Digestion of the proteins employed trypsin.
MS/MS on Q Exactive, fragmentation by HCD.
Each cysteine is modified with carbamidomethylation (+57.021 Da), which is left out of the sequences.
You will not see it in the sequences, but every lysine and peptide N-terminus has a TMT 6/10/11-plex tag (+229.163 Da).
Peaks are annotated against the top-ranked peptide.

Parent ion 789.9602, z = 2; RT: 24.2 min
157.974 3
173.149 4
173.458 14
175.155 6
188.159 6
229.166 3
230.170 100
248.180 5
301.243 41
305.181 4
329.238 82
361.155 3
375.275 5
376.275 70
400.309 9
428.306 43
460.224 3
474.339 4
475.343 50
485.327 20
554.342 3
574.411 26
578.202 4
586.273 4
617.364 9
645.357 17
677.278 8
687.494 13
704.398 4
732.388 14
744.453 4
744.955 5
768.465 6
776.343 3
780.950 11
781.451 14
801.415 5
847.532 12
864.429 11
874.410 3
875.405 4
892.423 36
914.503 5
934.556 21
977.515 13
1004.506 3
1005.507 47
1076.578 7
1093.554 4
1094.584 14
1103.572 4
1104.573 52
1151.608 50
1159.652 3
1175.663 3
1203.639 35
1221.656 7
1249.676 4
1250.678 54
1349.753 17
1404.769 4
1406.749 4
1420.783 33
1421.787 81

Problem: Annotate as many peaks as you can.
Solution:
* 376.275 = y1 +K
* 475.343 = y2 +V
* 574.411 = y3 +V
* 687.494 = y4 +L
* 847.532 = y5 +C
* 934.556 = y6 +S
* 1094.584 = y7 +C
* 1151.608 = y8 +G
* 1250.678 = y9 +V
* 329.238 = b1 +V
* 428.306 = b2 +V
* 485.327 = b3 +G
* 645.357 = b4 +C
* 732.388 = b5 +S
* 892.423 = b6 +C
* 1005.507 = b7 +L
* 1104.573 = b8 +V
* 1203.639 = b9 +V
* 1076.578 = y7-18
* 874.410 = b6-18
* 301.243 = a1
* 400.309 = a2
* 617.364 = a4
* 704.398 = a5
* 864.429 = a6
* 977.515 = a7
* 780.950 = precursor-18^2+
* 781.451 = precursor-17^2+
* 361.155 = internal-SCL
* 460.224 = internal-SCLV
* 230.170 = cleaved tag

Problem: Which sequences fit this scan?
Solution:
1) VVGCSCLVVK, probability 0.99